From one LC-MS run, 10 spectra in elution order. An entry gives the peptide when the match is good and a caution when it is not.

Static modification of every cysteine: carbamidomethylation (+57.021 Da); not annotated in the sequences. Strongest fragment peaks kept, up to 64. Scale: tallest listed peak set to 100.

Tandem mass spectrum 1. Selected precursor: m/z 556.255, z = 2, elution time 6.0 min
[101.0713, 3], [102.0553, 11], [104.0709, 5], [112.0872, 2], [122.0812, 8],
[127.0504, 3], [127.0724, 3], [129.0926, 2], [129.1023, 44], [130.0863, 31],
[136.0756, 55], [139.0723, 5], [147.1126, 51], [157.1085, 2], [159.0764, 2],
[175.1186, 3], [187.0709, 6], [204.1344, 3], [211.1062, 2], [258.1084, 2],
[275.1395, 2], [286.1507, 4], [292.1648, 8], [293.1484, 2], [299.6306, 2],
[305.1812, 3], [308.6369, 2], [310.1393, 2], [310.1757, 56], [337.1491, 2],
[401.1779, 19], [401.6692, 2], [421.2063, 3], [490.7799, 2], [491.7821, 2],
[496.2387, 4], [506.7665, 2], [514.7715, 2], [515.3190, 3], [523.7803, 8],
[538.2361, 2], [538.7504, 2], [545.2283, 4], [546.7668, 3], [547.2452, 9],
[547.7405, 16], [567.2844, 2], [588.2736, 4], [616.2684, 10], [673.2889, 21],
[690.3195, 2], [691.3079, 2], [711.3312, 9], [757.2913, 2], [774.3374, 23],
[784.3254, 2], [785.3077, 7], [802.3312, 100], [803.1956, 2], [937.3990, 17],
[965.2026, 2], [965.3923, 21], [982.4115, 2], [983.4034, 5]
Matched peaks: 147.1126 y1 | 310.1757 y2 | 496.2387 y4 | 711.3312 y7 | 286.1507 b2 | 401.1779 b3 | 545.2283 b5 | 616.2684 b6 | 308.6369 b6 2+ | 673.2889 b7 | 337.1491 b7 2+ | 802.3312 b8 | 401.6692 b8 2+ | 965.3923 b9 | 129.1023 y1-H2O | 130.0863 y1-NH3 | 292.1648 y2-H2O | 293.1484 y2-NH3 | 421.2063 y3-H2O | 275.1395 y5-H2O 2+ | 299.6306 b6-H2O 2+ | 784.3254 b8-H2O | 785.3077 b8-NH3 | 588.2736 a6 | 774.3374 a8 | 937.3990 a9 | 547.2452 precursor-H2O 2+ | 547.7405 precursor-NH3 2+ | 159.0764 int. SA | 187.0709 int. GE | 258.1084 int. AGE | 102.0553 imm. E | 112.0872 imm. R-NH3 | 136.0756 imm. Y
ID: REDGSAGEYK
Assignment confidence: 99%
Share of listed intensity explained: 87% | Source protein: Long-chain-fatty-acid--CoA ligase (AXG93_960s1340, A0A176VG60) | Order not shown by the fragments: R1-E2, G4-S5

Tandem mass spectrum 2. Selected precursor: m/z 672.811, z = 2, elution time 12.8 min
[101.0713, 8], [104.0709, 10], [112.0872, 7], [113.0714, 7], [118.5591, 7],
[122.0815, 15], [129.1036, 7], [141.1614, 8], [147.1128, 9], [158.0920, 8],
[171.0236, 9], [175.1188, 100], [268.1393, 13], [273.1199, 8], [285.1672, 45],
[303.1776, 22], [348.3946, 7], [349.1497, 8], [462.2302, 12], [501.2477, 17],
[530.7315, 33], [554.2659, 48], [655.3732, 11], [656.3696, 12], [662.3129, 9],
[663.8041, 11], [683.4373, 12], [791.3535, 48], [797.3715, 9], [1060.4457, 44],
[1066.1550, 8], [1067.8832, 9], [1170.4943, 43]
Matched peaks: 175.1188 y1 | 462.2302 y4 | 662.3129 y6 | 791.3535 y7 | 1060.4457 y10 | 530.7315 y10 2+ | 285.1672 b3 | 554.2659 b6 | 1170.4943 b12 | 158.0920 y1-NH3 | 273.1199 y2-NH3 | 268.1393 b3-NH3 | 101.0713 a2 | 663.8041 precursor-H2O 2+ | 112.0872 imm. R-NH3
ID: AGRPGDEAETADR
Assignment confidence: 90%
Share of listed intensity explained: 70% | Order not shown by the fragments: A1-R3, P4-D6, A8-E9, T10-D12

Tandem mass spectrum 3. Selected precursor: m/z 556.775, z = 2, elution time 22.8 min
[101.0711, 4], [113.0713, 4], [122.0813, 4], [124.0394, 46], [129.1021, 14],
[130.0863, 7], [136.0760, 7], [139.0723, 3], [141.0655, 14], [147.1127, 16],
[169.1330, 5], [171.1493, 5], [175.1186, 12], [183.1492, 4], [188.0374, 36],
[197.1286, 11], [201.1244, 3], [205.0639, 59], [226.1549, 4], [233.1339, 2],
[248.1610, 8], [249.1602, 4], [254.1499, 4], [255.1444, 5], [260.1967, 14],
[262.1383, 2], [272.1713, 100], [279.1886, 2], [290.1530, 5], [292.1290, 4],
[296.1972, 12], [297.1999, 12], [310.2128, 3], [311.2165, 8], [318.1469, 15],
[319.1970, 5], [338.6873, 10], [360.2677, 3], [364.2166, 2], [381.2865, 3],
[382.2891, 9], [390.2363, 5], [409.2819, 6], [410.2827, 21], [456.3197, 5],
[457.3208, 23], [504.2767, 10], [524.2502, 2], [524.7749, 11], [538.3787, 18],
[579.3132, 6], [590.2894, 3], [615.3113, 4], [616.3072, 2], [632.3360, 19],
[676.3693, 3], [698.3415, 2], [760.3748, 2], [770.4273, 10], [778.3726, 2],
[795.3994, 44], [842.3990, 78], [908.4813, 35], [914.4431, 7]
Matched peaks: 147.1127 y1 | 248.1610 y2 | 319.1970 y3 | 390.2363 y4 | 504.2767 y5 | 632.3360 y6 | 795.3994 y7 | 908.4813 y8 | 205.0639 b2 | 318.1469 b3 | 129.1021 y1-H2O | 130.0863 y1-NH3 | 615.3113 y6-NH3 | 778.3726 y7-NH3 | 141.0655 b2-CH4SO | 254.1499 b3-CH4SO | 290.1530 a3 | 524.7749 precursor-CH4SO 2+ | 101.0711 imm. Q | 136.0760 imm. Y
ID: GM[Oxidation]IYQNAATK
Assignment confidence: 99%
Share of listed intensity explained: 36% | Source protein: Dirigent protein (Mp_3g24140, A0AAF6B485) | Order not shown by the fragments: G1-M2

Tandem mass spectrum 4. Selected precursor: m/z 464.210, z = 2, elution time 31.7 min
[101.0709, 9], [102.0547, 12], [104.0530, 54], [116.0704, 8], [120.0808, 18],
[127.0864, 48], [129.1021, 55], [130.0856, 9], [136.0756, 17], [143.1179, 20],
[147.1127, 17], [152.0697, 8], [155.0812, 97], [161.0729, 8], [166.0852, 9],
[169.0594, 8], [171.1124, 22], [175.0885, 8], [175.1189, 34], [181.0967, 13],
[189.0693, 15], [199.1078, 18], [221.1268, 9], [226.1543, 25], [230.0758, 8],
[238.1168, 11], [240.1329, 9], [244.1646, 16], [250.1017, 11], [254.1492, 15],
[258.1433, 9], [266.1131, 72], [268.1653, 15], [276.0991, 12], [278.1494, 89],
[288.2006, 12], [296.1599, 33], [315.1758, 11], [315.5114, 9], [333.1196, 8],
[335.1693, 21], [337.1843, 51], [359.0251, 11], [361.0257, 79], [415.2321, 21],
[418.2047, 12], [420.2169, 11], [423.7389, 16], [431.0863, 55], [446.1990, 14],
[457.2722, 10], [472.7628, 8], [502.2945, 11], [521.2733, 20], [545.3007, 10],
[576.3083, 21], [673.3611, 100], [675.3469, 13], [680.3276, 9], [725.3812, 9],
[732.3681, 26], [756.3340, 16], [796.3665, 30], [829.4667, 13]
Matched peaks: 147.1127 y1 | 521.2733 y5 | 796.3665 y8 | 189.0693 b2 | 276.0991 b3 | 129.1021 y1-H2O | 130.0856 y1-NH3 | 457.2722 y5-CH4SO | 675.3469 y7-CH4SO | 732.3681 y8-CH4SO | 161.0729 a2 | 104.0530 imm. M
ID: MGSMGGLM[Oxidation]K
Assignment confidence: 75%
Other candidates: MGSM[Oxidation]GGLMK (15%)
The fragments leave the site open.

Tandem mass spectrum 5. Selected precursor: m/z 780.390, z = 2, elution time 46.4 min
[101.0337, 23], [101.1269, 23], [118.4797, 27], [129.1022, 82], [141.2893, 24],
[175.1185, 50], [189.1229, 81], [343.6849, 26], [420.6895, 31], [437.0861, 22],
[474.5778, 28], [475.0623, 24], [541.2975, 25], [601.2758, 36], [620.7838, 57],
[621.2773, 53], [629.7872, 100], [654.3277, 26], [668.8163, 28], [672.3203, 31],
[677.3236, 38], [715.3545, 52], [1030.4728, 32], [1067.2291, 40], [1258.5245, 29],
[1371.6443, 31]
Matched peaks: 189.1229 y2 | 677.3236 y7 | 541.2975 b5 | 715.3545 b7 | 1030.4728 b10 | 601.2758 b12 2+ | 629.7872 b13 2+ | 1371.6443 b14 | 620.7838 b13-H2O 2+ | 621.2773 b13-NH3 2+
ID: KPSVESSPAM[Oxidation]NGGLVA
Assignment confidence: 90%
Share of listed intensity explained: 49% | Source protein: Hydroxymethylglutaryl-CoA synthase (Mp_4g22640, A0AAF6BCQ0) | Order not shown by the fragments: K1-E5, P8-A9, N11-G12, V15-A16

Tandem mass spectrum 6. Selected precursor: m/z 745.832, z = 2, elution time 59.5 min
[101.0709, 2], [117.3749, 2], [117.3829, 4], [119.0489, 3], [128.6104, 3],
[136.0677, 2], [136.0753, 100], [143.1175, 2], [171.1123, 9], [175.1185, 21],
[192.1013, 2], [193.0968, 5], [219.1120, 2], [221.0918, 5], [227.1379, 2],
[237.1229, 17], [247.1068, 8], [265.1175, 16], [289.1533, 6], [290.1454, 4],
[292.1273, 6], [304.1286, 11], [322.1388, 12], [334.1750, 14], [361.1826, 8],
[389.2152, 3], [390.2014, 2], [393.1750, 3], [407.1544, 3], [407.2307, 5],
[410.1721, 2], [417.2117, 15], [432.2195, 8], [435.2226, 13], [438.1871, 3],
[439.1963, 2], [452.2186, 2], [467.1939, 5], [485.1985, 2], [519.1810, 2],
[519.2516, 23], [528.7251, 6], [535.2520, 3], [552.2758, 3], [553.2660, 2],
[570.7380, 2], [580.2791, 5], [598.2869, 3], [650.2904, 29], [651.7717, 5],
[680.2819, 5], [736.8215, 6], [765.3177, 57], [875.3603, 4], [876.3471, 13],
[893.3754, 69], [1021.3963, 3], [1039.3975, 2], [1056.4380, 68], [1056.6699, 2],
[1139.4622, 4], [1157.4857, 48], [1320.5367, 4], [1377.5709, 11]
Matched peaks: 175.1185 y1 | 290.1454 y2 | 361.1826 y3 | 432.2195 y4 | 519.2516 y5 | 650.2904 y6 | 765.3177 y7 | 893.3754 y8 | 1056.4380 y9 | 528.7251 y9 2+ | 1157.4857 y10 | 1377.5709 y12 | 171.1123 b2 | 334.1750 b3 | 435.2226 b4 | 598.2869 b5 | 875.3603 y8-H2O | 876.3471 y8-NH3 | 438.1871 y8-H2O 2+ | 570.7380 y10-NH3 2+ | 651.7717 y11-H2O 2+ | 680.2819 y12-H2O 2+ | 417.2117 b4-H2O | 580.2791 b5-H2O | 143.1175 a2 | 407.2307 a4 | 736.8215 precursor-H2O 2+ | 193.0968 int. GY-CO | 221.0918 int. GY | 237.1229 int. YT-CO | 247.1068 int. YT-H2O | 265.1175 int. YT | 292.1273 int. YQ | 304.1286 int. GYT-H2O | 322.1388 int. GYT | 393.1750 int. TYQ | 407.1544 int. YQD | 485.1985 int. GYTY | 101.0709 imm. Q | 136.0753 imm. Y
ID: LGYTYQDMSAADR
Assignment confidence: 99%
Share of listed intensity explained: 90% | Order not shown by the fragments: none

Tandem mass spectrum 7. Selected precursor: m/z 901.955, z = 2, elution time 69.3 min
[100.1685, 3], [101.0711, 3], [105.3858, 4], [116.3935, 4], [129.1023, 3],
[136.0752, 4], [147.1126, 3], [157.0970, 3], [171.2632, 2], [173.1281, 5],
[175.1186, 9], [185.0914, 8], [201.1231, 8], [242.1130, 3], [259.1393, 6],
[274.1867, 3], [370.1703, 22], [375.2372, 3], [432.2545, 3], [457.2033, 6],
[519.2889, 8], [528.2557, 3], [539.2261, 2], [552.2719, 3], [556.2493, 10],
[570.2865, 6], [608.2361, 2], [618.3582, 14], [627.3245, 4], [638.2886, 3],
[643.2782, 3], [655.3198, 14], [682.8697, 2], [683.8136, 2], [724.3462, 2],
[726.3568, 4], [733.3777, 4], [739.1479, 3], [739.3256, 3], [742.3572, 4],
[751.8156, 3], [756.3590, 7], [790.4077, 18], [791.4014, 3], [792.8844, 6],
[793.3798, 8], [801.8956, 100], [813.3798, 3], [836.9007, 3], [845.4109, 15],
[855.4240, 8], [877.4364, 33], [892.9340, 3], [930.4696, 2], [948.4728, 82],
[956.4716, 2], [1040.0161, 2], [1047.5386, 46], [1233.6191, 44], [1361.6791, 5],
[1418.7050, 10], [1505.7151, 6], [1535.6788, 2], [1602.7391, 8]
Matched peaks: 175.1186 y1 | 274.1867 y2 | 375.2372 y3 | 432.2545 y4 | 519.2889 y5 | 618.3582 y6 | 733.3777 y7 | 790.4077 y8 | 877.4364 y9 | 948.4728 y10 | 1047.5386 y11 | 1233.6191 y12 | 1361.6791 y13 | 1418.7050 y14 | 1505.7151 y15 | 801.8956 y16 2+ | 845.4109 y17 2+ | 201.1231 b2 | 570.2865 b6 | 756.3590 b7 | 855.4240 b8 | 930.4696 y10-H2O | 792.8844 y16-H2O 2+ | 793.3798 y16-NH3 2+ | 836.9007 y17-NH3 2+ | 552.2719 b6-H2O | 173.1281 a2 | 157.0970 int. SP-CO | 185.0914 int. SP | 242.1130 int. PSG | 370.1703 int. PSGQ | 556.2493 int. PSGQW | 655.3198 int. PSGQWV | 101.0711 imm. Q
ID: ISPSGQWVASGDVSGTVR
Assignment confidence: 99%
Share of listed intensity explained: 84% | Source protein: Anaphase-promoting complex subunit 4 WD40 domain-containing protein (AXG93_4448s1090, A0A176VCS9) | Order not shown by the fragments: none

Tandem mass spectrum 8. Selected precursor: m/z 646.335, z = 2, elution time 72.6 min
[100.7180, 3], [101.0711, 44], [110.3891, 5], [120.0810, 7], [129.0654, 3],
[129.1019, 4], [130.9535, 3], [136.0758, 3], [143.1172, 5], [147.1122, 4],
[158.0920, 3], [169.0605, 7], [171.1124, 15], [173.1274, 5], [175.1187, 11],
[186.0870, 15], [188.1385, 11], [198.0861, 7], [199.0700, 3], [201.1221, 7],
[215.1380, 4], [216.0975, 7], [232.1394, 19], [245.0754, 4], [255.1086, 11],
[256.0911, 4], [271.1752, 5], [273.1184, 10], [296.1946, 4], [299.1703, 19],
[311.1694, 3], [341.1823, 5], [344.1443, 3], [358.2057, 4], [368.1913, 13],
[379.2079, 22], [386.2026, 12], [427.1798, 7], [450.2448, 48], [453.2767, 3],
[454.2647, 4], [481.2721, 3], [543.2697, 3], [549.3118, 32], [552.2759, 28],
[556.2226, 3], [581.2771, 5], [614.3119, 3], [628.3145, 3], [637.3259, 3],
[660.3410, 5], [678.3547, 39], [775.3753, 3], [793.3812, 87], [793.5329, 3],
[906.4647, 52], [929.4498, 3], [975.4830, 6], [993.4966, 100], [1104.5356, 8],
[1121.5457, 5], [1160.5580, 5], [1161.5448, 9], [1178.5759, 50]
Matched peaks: 175.1187 y1 | 232.1394 y2 | 379.2079 y3 | 450.2448 y4 | 549.3118 y5 | 678.3547 y6 | 793.3812 y7 | 906.4647 y8 | 993.4966 y9 | 1121.5457 y10 | 1178.5759 y11 | 171.1124 b2 | 299.1703 b3 | 386.2026 b4 | 614.3119 b6 | 158.0920 y1-NH3 | 660.3410 y6-H2O | 775.3753 y7-H2O | 975.4830 y9-H2O | 1104.5356 y10-NH3 | 552.2759 y10-H2O 2+ | 1160.5580 y11-H2O | 1161.5448 y11-NH3 | 581.2771 y11-NH3 2+ | 368.1913 b4-H2O | 481.2721 b5-H2O | 143.1172 a2 | 271.1752 a3 | 358.2057 a4 | 637.3259 precursor-H2O 2+ | 173.1274 int. SL-CO | 186.0870 int. GQ | 198.0861 int. QS-H2O | 201.1221 int. SL | 216.0975 int. QS | 245.0754 int. DE | 255.1086 int. GQS-H2O | 273.1184 int. GQS | 344.1443 int. DEV | 101.0711 imm. Q | 120.0810 imm. F
ID: IGQSLDEVAFGR
Assignment confidence: 99%
Share of listed intensity explained: 89% | Order not shown by the fragments: none

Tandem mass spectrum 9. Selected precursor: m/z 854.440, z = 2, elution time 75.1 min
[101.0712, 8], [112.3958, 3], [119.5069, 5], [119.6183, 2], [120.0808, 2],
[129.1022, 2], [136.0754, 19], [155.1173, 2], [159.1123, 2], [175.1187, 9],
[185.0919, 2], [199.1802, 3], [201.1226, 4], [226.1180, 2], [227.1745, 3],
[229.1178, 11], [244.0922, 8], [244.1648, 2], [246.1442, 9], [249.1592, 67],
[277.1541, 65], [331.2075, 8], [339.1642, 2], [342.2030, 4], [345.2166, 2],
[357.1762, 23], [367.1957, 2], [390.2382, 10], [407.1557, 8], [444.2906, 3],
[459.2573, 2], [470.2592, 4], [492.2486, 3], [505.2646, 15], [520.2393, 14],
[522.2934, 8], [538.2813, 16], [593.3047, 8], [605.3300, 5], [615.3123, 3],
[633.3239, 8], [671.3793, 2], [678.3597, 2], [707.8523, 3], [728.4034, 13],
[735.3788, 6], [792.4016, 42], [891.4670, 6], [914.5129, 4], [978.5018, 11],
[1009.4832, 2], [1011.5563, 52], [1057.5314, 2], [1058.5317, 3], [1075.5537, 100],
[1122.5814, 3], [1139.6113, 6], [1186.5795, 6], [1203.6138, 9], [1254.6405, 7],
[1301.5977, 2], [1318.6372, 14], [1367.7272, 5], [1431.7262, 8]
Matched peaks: 175.1187 y1 | 331.2075 y3 | 444.2906 y4 | 678.3597 y6 | 735.3788 y7 | 792.4016 y8 | 891.4670 y9 | 978.5018 y10 | 1075.5537 y11 | 538.2813 y11 2+ | 1203.6138 y12 | 1318.6372 y13 | 1431.7262 y14 | 277.1541 b2 | 390.2382 b3 | 505.2646 b4 | 633.3239 b5 | 671.3793 y7-CH4SO | 728.4034 y8-CH4SO | 1011.5563 y11-CH4SO | 1058.5317 y11-NH3 | 1139.6113 y12-CH4SO | 1186.5795 y12-NH3 | 593.3047 y12-H2O 2+ | 1254.6405 y13-CH4SO | 1367.7272 y14-CH4SO | 707.8523 y14-NH3 2+ | 615.3123 b5-H2O | 249.1592 a2 | 605.3300 a5 | 185.0919 int. PS | 199.1802 int. IL-CO | 201.1226 int. LD-CO | 226.1180 int. QP | 227.1745 int. IL | 229.1178 int. LD | 244.0922 int. DQ | 342.2030 int. ILD | 357.1762 int. LDQ | 470.2592 int. ILDQ | 101.0712 imm. Q | 136.0754 imm. Y
ID: YILDQPSVGGSM[Oxidation]IGVR
Assignment confidence: 99%
Share of listed intensity explained: 88% | Source protein: NADP-dependent oxidoreductase domain-containing protein (Mp_7g03590, A0AAF6BVT6) | Order not shown by the fragments: Y1-I2, S11-M12, G14-V15

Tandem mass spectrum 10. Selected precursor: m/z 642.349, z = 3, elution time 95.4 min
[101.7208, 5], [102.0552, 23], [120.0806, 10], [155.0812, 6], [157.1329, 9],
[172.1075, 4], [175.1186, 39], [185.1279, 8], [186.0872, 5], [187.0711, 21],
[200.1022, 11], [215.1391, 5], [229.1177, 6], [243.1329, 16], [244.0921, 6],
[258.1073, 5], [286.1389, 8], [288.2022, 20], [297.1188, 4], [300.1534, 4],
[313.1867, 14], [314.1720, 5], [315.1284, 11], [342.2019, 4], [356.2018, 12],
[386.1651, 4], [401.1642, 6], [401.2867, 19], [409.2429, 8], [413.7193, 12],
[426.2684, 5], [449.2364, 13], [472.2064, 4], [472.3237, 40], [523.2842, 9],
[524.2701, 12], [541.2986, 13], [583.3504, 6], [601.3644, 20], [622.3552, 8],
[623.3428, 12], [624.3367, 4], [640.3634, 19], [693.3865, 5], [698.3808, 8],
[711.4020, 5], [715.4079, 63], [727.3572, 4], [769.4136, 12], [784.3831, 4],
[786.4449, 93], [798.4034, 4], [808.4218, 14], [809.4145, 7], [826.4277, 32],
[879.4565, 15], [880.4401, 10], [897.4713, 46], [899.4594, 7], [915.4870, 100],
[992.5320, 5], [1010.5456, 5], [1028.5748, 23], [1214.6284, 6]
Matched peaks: 175.1186 y1 | 288.2022 y2 | 401.2867 y3 | 472.3237 y4 | 601.3644 y5 | 715.4079 y6 | 786.4449 y7 | 915.4870 y8 | 1028.5748 y9 | 1214.6284 y11 | 200.1022 b2 | 313.1867 b3 | 426.2684 b4 | 541.2986 b5 | 640.3634 b6 | 711.4020 b7 | 826.4277 b8 | 897.4713 b9 | 1010.5456 b10 | 583.3504 y5-H2O | 698.3808 y6-NH3 | 769.4136 y7-NH3 | 409.2429 b4-NH3 | 523.2842 b5-H2O | 524.2701 b5-NH3 | 622.3552 b6-H2O | 623.3428 b6-NH3 | 693.3865 b7-H2O | 808.4218 b8-H2O | 879.4565 b9-H2O | 880.4401 b9-NH3 | 992.5320 b10-H2O | 172.1075 a2 | 157.1329 int. AL-CO | 185.1279 int. AL | 186.0872 int. AN | 187.0711 int. AD | 215.1391 int. LE-CO | 229.1177 int. LD | 243.1329 int. LE | 244.0921 int. NE | 258.1073 int. ADA | 286.1389 int. DVA | 297.1188 int. EAN-H2O | 300.1534 int. DAL | 314.1720 int. ALE | 315.1284 int. EAN | 342.2019 int. LLD | 386.1651 int. ANEA | 401.1642 int. DVAD | 102.0552 imm. E
ID: QALLDVADALEANEALIR
Assignment confidence: 99%
Share of listed intensity explained: 90% | Order not shown by the fragments: Q1-A2

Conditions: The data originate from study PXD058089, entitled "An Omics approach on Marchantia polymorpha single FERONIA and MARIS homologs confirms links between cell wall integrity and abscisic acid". The biological material was derived from Marchantia polymorpha. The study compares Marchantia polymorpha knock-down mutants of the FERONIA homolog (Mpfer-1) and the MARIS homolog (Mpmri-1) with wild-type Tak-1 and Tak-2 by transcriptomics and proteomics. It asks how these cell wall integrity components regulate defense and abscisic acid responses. Conditions of this sample: run type: fraction series; material: thallus with rhizoids; pooled conditions: Tak-1, Tak-2, Mpfer-1, Mpmri-1; extract: strong cation exchange fractionation; fraction: SCX fraction 6. enzyme=trypsin. Fragmentation by HCD; spectra measured on Q Exactive Plus.